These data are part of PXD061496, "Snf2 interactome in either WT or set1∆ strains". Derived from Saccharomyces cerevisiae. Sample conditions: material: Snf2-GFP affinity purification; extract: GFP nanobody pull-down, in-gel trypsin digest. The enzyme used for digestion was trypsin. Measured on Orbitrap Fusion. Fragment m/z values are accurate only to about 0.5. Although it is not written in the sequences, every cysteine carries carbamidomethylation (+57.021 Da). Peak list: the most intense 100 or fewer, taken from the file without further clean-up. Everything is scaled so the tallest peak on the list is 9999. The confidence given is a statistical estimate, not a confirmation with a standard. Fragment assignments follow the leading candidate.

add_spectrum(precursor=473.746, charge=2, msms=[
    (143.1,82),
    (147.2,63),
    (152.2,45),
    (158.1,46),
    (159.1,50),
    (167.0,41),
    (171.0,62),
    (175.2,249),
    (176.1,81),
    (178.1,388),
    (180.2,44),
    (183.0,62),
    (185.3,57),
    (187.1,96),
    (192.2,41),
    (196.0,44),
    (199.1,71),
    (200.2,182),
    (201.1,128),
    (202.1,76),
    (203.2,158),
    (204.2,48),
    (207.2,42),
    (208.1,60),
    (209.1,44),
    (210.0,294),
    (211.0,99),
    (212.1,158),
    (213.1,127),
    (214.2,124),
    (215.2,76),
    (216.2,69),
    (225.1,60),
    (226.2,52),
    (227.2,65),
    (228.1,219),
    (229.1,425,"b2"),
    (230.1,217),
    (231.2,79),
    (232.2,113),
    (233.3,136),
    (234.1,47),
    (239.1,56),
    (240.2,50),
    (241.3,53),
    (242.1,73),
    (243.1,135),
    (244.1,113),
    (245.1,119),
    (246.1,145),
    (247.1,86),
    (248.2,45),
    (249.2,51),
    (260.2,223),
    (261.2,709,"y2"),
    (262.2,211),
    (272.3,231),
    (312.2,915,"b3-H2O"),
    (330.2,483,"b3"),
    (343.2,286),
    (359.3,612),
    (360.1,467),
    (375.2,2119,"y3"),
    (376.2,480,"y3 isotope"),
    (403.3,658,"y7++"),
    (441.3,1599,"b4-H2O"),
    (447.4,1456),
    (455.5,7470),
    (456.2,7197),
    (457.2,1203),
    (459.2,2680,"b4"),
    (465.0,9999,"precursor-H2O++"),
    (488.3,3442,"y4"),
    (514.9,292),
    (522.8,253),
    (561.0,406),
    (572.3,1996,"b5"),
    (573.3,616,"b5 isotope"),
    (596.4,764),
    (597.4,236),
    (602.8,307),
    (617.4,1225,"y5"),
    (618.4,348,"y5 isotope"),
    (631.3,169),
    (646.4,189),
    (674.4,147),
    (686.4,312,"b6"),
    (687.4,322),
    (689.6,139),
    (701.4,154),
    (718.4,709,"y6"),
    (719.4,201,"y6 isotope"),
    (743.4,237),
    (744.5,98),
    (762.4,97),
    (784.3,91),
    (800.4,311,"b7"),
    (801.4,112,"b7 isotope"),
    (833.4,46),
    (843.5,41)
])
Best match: (+27.99)-ISTELNNK (fairly confident)
Modifications: formylation on the N-terminus
Calculated mass: 945.4767 Da
Bonds covered: 7 of 7
Protein match: SWI/SNF chromatin-remodeling complex subunit SWI1 (SWI1, P09547)
Protein positions: 400-407
Species: Saccharomyces cerevisiae
Measured neutral mass: 945.477 Da